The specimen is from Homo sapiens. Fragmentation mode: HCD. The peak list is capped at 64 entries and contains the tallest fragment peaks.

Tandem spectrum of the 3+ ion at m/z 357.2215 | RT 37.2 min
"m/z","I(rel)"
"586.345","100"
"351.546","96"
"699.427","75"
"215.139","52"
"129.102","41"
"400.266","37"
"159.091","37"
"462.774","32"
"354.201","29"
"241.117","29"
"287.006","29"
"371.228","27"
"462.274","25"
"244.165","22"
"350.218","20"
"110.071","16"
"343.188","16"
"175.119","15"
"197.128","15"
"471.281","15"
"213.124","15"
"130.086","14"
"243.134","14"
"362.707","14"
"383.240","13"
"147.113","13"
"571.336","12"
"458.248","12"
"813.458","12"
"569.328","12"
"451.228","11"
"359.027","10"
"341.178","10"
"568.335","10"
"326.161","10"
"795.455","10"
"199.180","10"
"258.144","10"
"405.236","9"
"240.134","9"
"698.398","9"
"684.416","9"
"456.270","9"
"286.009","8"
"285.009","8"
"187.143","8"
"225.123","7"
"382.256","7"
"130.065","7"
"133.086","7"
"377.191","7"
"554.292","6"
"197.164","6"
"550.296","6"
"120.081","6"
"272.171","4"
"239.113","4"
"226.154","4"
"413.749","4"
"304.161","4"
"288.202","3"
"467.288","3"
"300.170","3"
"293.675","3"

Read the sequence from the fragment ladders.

Given a precursor m/z of 357.2215 and a charge of 3+, the neutral mass equals 1068.643 Da.

The y-ion series, read from the C-terminus, with a start of 19.018 (water plus a proton):
y1 147.113: +128.095 = K
y2 244.165: +97.052 = P
y3 400.266: +156.101 = R
y4 586.345: +186.079 = W
y5 699.427: +113.082 = L/I
Subtract the last y ion from the whole peptide (MH+): 370.22 = an unresolved gap

b ladder (N-terminus first), start = proton (1.007):
b2 258.144: +257.137 = a gap (could be E + K, or R + T, in either order)
b3 371.228: +113.084 = L/I

Combined: [257.137]LLWRPK. These steps give only the mass of each gap. I and L are not distinguished.

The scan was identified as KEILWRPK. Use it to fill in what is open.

257.137 = KE (calculated 257.138)
Whole peptide: calculated 1068.644 Da, measured 1068.643.

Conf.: secure
Annotated peaks:
147.11  y1
244.17  y2
400.27  y3
586.35  y4
293.68  y4^2+
699.43  y5
350.22  y5^2+
471.28  y7^2+
258.14  b2
371.23  b3
413.75  b6^2+
462.27  b7^2+
129.10  y1-H2O
130.09  y1-NH3
226.15  y2-H2O
382.26  y3-H2O
383.24  y3-NH3
568.34  y4-H2O
240.13  b2-H2O
241.12  b2-NH3
354.20  b3-NH3
467.29  b4-NH3
405.24  b6-NH3^2+
351.55  p-NH3^3+
215.14  internal EI-CO
225.12  internal EI-H2O
243.13  internal EI
300.17  internal LW
343.19  internal WR
456.27  internal LWR
159.09  Imm-W